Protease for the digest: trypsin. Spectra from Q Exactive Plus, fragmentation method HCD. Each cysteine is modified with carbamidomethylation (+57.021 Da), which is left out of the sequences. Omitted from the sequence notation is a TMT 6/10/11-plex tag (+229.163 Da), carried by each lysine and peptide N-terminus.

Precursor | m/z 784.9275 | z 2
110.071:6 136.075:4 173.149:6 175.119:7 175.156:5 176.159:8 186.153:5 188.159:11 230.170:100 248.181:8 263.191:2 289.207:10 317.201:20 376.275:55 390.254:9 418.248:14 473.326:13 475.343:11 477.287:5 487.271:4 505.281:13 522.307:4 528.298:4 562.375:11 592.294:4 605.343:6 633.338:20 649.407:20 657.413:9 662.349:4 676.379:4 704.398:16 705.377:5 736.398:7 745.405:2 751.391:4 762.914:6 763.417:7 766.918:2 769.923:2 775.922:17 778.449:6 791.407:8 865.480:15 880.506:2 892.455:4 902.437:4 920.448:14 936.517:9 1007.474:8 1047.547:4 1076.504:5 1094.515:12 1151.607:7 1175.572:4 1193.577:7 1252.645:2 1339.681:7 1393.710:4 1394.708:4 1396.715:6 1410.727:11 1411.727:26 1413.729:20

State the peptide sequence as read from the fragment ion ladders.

Precursor m/z = 784.9275, charge = 2+, neutral mass = 1567.840 Da.

Series: y; read from: C-terminus; start: water plus a proton (19.018):
y1 376.275: +357.257 = K(+229.16)
y2 475.343: +99.068 = V
y3 562.375: +87.032 = S
y4 649.407: +87.032 = S
y5 778.449: +129.042 = E
y6 865.480: +87.031 = S
y7 936.517: +71.037 = A
y9 1151.607: +215.090 = possibly N + T, or Q + S
y10 1252.645: +101.038 = T
What remains between the final y ion and the whole peptide (MH+)? 316.20 = S with the terminal +229.16

b series from the N-terminal end, starting value H+ (1.007):
b1 317.201: +316.194 = S with the terminal +229.16
b2 418.248: +101.047 = T
b3 505.281: +87.033 = S
b4 633.338: +128.057 = Q
b6 791.407: +158.069 = possibly A + S, or G + T
b7 920.448: +129.041 = E
b8 1007.474: +87.026 = S
b9 1094.515: +87.041 = S
b10 1193.577: +99.062 = V
Last b ion to whole peptide (MH+, less water): 357.26 = K(+229.16)

The matched sequence, STSQASESSVK, has a theoretical mass of 1567.846 Da.

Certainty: very strong
Assignments:
mz,ion
230.170,intact tag
289.207,a1
317.201,b1
376.275,y1
390.254,a2
418.248,b2
475.343,y2
477.287,a3
487.271,b3-H2O
505.281,b3
562.375,y3
605.343,a4
633.338,b4
649.407,y4
763.417,a6
775.922,prec-H2O 2+
778.449,y5
791.407,b6
865.480,y6
892.455,a7
902.437,b7-H2O
920.448,b7
936.517,y7
1007.474,b8
1047.547,y8-NH3
1076.504,b9-H2O
1094.515,b9
1151.607,y9
1175.572,b10-H2O
1193.577,b10
1252.645,y10